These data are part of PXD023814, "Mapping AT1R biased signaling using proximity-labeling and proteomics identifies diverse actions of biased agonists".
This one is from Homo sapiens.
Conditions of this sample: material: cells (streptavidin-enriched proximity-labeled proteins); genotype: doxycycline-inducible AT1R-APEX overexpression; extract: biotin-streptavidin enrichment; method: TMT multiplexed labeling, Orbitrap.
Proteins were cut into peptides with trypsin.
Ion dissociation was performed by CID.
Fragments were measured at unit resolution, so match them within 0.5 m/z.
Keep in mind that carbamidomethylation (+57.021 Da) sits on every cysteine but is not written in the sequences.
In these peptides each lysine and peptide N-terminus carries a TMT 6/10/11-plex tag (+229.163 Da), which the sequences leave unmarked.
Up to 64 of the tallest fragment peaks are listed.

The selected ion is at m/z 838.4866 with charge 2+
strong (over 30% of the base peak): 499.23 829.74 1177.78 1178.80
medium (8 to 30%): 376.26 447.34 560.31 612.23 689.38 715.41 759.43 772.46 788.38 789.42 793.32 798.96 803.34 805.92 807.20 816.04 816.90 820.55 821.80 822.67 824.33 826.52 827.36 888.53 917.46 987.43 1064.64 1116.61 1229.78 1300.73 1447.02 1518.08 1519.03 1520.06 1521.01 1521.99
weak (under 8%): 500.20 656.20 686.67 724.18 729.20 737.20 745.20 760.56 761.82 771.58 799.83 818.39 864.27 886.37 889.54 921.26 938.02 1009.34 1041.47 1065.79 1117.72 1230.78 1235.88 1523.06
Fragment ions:
376.26	y1+
447.34	y2+
560.31	y3+
689.38	y4+
788.38	y5+
917.46	y6+
1064.64	y7+
1177.78	y8+
499.23	b3+
612.23	b4+
759.43	b5+
888.53	b6+
987.43	b7+
1116.61	b8+
1229.78	b9+
1300.73	b10+
771.58	y5-NH3+
829.74	precursor-H2O++
500.20	b3+ iso1
760.56	b5+ iso1
789.42	y5+ iso1
889.54	b6+ iso1
1065.79	y7+ iso1
1117.72	b8+ iso1
1178.80	y8+ iso1
1230.78	b9+ iso1
Proposed peptides: {"PGDIFEVELAK": "99%"}
Modified residues: only the fixed ones
Chemical formula: C72[13C]8H128N14[15N]2O22
Precursor mass error: -0.7 ppm
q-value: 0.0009
Protein's organism: Homo sapiens
Neutral mass: 1674.959 Da
Order not shown by the fragments: P1-D3